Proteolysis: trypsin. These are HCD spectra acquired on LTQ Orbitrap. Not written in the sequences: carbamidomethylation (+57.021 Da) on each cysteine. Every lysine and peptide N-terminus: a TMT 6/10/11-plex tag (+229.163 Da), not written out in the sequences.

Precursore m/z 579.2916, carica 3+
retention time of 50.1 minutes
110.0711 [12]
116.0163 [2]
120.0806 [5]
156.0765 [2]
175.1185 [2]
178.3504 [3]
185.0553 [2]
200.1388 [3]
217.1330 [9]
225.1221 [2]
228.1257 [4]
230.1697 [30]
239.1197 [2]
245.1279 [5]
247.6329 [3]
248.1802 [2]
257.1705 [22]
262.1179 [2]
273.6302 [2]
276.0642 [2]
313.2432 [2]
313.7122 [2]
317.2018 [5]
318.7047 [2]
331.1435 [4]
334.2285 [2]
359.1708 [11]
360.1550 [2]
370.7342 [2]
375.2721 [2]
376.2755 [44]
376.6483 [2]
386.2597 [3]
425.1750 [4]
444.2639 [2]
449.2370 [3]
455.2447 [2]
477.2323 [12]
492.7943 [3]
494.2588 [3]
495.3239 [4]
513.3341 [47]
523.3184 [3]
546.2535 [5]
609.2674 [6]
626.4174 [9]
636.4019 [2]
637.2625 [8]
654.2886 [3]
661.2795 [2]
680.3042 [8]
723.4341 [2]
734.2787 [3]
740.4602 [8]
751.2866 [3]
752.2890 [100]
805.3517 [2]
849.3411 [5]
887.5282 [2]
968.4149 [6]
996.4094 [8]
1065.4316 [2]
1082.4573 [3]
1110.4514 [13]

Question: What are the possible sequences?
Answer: SCCDPFNIHK
Match confidence: very high, 99%
Other candidates: none

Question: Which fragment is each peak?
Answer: imm H (110.07) | imm F (120.08) | int(PF-CO) (217.13) | whole tag (230.17) | int(PF) (245.13) | y(2)++ (257.17) | int(FN) (262.12) | int(CD) (276.06) | y(3)++ (313.71) | b(1) (317.20) | int(PFN) (359.17) | int(DPF) (360.16) | y(4)++ (370.73) | y(1) (376.28) | y(5)++ (444.26) | a(2) (449.24) | b(2) (477.23) | y(6)++ (492.79) | y(2)-H2O (495.32) | y(2) (513.33) | a(3) (609.27) | y(3) (626.42) | b(3) (637.26) | y(4)-NH3 (723.43) | b(4)-H2O (734.28) | y(4) (740.46) | b(4) (752.29) | b(5) (849.34) | y(5) (887.53) | a(6) (968.41) | b(6) (996.41) | a(7) (1082.46) | b(7) (1110.45)